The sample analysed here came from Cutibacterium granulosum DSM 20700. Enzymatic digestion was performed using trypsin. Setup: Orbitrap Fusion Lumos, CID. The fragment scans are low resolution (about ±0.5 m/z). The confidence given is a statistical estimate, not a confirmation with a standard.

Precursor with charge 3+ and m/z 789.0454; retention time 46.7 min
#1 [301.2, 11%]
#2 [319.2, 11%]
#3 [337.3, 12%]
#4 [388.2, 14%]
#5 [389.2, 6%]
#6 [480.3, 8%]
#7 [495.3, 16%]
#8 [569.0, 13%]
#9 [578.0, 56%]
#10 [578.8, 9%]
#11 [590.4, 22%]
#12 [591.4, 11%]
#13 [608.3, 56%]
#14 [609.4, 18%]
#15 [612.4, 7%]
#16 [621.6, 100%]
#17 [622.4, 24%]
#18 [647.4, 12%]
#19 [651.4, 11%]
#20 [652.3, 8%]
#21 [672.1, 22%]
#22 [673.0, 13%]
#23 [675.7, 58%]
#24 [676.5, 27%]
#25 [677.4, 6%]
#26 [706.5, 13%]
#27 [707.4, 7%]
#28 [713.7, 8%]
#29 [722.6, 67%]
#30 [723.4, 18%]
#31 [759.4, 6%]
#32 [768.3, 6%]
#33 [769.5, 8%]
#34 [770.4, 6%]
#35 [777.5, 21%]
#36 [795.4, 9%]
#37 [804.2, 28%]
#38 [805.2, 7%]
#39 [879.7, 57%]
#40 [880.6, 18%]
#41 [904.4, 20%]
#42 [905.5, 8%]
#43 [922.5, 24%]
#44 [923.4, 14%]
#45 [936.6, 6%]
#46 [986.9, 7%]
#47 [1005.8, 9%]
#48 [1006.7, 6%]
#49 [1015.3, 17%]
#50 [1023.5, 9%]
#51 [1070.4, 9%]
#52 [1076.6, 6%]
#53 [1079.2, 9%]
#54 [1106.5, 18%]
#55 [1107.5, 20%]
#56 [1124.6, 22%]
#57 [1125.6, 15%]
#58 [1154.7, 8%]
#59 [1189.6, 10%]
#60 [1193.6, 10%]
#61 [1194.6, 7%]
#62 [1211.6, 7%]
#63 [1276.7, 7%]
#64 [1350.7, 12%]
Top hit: HAQGTIC[Trioxidation]YTTSPIHTPESFVK, highly likely
PTMs: trioxidation on C7; Formula: C103H157N27O35S; Share of listed intensity explained: 63%; Backbone bonds with an ion: 12 of 20; From protein: Oxaloacetate decarboxylase (H641_04583, U1FCV3); Species: Cutibacterium granulosum
Fragment matches:
319.2 → b3-18
337.3 → b3
480.3 → y4
495.3 → b5
569.0 → y10-18^2+
578.0 → y10^2+
590.4 → b6-18
608.3 → b6
609.4 → y5
612.4 → y11-18^2+
621.6 → y11^2+
672.1 → y12^2+
706.5 → y6
707.4 → y6 iso1
722.6 → y13^2+
759.4 → b7
804.2 → y14^2+
879.7 → y15^2+
904.4 → b8-18
922.5 → b8
923.4 → b8 iso1
1015.3 → y18^2+
1023.5 → b9
1079.2 → y19^2+
1106.5 → b10-18
1107.5 → b10-17
1124.6 → b10
1125.6 → b10 iso1
1154.7 → y10
1211.6 → b11